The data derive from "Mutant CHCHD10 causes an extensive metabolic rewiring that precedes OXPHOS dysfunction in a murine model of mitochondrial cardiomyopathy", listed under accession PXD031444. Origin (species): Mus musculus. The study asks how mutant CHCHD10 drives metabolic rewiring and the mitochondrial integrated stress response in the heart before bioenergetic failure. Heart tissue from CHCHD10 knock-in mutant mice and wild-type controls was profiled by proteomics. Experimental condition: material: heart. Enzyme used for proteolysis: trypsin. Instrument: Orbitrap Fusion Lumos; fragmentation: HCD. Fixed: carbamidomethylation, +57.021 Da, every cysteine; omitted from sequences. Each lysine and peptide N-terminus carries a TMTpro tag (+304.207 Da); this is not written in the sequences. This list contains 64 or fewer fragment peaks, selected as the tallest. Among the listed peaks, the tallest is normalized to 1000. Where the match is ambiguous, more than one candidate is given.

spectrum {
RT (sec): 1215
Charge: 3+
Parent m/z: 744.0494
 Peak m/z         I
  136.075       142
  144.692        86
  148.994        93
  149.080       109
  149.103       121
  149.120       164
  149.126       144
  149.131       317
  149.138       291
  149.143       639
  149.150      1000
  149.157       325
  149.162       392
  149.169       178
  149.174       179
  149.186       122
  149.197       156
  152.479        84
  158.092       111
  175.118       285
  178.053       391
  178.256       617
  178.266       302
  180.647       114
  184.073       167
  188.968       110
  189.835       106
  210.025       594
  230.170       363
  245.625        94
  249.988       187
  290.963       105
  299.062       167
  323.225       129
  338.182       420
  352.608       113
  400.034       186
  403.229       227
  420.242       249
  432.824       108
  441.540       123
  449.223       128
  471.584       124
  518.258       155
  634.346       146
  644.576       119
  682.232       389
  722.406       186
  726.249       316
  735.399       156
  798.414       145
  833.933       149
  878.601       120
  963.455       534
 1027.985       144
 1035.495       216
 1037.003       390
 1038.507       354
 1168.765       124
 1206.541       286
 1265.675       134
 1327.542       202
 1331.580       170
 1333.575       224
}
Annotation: 175.118 y1 +R, 338.182 y2 +Y, 963.455 y8, 1206.541 y10 +QD, 420.242 b1 +N(deam), 634.346 b6++, 798.414 b9++ +AEQ, 833.933 b10++ +A, 158.092 y1-NH3, 136.075 imm(Y)
Best match: N(deam)GKDQDAEQAPEYR (near certain)
Modified residues: deamidation on N1
Precursor error: +4.7 ppm
Intensity explained: 17%
Bonds covered: 7 of 13
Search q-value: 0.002
Protein: Myelin-oligodendrocyte glycoprotein (Mog, Q61885)
Residues: 81-94
Taxon: Mus musculus